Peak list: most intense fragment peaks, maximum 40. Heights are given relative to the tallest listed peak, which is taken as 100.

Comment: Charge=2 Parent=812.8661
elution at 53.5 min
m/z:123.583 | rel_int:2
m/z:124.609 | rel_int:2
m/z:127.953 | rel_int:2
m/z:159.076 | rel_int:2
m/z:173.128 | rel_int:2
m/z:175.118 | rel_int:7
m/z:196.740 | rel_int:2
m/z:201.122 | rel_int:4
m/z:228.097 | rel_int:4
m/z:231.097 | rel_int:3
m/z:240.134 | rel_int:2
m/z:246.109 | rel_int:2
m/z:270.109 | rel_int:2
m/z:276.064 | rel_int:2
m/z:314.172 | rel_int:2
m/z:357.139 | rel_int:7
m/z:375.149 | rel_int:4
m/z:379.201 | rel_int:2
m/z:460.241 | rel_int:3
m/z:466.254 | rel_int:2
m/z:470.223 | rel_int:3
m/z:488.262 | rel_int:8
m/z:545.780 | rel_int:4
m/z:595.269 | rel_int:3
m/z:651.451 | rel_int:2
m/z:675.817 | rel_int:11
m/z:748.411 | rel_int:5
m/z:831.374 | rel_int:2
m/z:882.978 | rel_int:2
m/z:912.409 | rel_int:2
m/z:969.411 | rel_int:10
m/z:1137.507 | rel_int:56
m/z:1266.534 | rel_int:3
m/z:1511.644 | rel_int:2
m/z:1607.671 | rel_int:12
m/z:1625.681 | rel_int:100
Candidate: ISGTEPAGSTESEMTK
Certainty: very likely, 90%
Competing matches: nothing close
Formula: C65H109N17O29S | Error: -7.5 ppm | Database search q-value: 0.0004 | Observed mass: 1623.718 Da | Order taken from the database: G3-T4, P6-A7, S9-E11, S12-E13, M14-K16
Interpreted peaks:
- y11, 1137.507
- y9, 969.411
- internal SGTE, 375.149
- b2, 201.122
- internal SGT-H2O, 228.097
- b5-H2O, 470.223
- y12, 1266.534
- y5, 595.269
- y8, 912.409
- b3-H2O, 240.134
- y15, 1511.644
- y3, 379.201
- internal SGT, 246.109
- a2, 173.128

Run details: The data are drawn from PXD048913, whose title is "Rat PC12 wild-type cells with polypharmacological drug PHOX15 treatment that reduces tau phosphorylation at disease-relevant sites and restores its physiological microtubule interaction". The sample was obtained from Rattus norvegicus. Digest: trypsin. Acquisition instrument: Q Exactive.